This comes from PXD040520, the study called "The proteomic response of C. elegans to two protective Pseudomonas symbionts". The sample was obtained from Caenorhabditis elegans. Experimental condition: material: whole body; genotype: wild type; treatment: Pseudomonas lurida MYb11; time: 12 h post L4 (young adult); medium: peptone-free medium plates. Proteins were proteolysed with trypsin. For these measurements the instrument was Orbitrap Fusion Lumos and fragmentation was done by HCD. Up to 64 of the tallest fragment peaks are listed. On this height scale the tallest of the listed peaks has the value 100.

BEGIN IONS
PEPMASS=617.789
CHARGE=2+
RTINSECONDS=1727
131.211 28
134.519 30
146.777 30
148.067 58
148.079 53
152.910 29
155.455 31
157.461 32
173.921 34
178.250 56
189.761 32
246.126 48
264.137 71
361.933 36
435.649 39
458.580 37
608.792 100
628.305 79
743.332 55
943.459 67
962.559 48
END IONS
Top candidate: QYTVDTQHDK (prob. 90%)
Chemical formula: C52H79N15O20
Species: Caenorhabditis elegans
Residues the ladder does not order: Q1-Y2, T3-V4, T6-K10
Assignments: 264.137 is a2+; 608.792 is parent-H2O++; 628.305 is y5+; 743.332 is y6+; 943.459 is y8+